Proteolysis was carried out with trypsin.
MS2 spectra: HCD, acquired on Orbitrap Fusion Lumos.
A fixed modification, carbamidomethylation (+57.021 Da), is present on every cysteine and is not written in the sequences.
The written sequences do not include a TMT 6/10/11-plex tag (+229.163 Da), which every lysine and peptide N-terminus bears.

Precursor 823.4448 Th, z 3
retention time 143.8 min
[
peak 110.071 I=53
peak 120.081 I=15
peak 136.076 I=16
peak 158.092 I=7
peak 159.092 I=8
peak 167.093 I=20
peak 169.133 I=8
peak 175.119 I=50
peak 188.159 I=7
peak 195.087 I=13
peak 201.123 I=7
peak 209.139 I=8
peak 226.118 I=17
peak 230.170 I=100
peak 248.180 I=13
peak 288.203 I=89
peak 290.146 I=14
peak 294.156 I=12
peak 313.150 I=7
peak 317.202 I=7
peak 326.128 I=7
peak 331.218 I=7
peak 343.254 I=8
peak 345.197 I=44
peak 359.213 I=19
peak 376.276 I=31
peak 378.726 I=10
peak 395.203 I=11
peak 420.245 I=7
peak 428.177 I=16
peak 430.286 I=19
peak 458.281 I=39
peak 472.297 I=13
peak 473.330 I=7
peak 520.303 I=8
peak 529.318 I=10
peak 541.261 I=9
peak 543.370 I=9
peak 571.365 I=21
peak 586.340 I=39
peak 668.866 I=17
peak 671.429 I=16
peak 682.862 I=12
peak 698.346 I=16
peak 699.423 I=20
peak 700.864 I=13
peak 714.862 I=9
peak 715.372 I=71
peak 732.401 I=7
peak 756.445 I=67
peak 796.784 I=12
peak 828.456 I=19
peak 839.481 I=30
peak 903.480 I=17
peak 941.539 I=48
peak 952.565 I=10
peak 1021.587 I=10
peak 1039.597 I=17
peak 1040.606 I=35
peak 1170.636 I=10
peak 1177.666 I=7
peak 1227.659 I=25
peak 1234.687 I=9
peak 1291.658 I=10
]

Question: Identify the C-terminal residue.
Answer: Arginine, written R.

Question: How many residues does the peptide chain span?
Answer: 21 residues.

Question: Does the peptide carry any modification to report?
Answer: Yes. Mods: oxidation on M7.

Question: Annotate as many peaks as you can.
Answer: 175.119 = y1, 288.203 = y2, 715.372 = y6, 828.456 = y7, 941.539 = y8, 1040.606 = y9, 1177.666 = y10, 1234.687 = y11, 359.213 = b1, 472.297 = b2, 529.318 = b3, 586.340 = b4, 699.423 = b5, 756.445 = b6, 903.480 = b7, 1291.658 = b11, 714.862 = b12(2+), 158.092 = y1-NH3, 698.346 = y6-NH3, 839.481 = b7-CH4SO, 952.565 = b8-CH4SO, 1039.597 = b9-CH4SO, 1170.636 = b10-CH4SO, 1227.659 = b11-CH4SO, 331.218 = a1, 671.429 = a5, 167.093 = int(GH-CO), 195.087 = int(GH), 201.123 = int(LS), 226.118 = int(PQ), 294.156 = int(GHV), 313.150 = int(PQS), 326.128 = int(MGH), 428.177 = int(PQSD), 541.261 = int(PQSDL), 110.071 = imm. H, 230.170 = whole tag

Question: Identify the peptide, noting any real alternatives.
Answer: ELGGLGM(ox)LSMGHVLIPQSDLR, 95%

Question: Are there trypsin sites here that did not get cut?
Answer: The peptide contains none.

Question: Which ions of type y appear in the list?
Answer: y1, y2, y6, y7, y8, y9, y10 and y11.